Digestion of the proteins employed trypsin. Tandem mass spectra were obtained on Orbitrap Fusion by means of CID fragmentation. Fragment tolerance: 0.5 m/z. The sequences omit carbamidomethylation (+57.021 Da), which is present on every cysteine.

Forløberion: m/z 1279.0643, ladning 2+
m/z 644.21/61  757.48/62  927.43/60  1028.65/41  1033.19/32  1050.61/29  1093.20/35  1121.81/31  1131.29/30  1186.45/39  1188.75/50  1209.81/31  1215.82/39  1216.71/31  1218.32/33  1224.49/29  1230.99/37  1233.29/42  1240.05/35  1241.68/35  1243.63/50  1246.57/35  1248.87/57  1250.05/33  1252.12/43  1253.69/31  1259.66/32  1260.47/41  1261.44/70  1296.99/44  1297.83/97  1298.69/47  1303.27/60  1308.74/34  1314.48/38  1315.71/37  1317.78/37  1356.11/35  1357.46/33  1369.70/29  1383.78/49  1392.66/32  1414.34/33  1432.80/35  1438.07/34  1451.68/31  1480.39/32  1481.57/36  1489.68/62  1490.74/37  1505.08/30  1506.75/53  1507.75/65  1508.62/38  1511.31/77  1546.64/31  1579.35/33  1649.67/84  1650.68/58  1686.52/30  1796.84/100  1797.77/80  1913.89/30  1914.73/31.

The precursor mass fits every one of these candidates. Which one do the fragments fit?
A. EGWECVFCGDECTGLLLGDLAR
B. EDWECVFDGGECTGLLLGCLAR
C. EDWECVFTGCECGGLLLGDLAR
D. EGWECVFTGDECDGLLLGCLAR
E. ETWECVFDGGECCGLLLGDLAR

Answer: A, EGWECVFCGDECTGLLLGDLAR.

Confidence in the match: confident
What each peak is: y6 or b5-H2O 644.21; y7 757.48; y9 927.43; y10 1028.65; b8-H2O 1050.61; y19^2 1093.20; y11 1188.75; y12 1317.78; b11 1369.70; y13 1432.80; y14 1489.68; y14 M+1 1490.74; y15 1649.67; y15 M+1 1650.68; y16 1796.84; y16 M+1 1797.77; b16 1913.89; b16 M+1 1914.73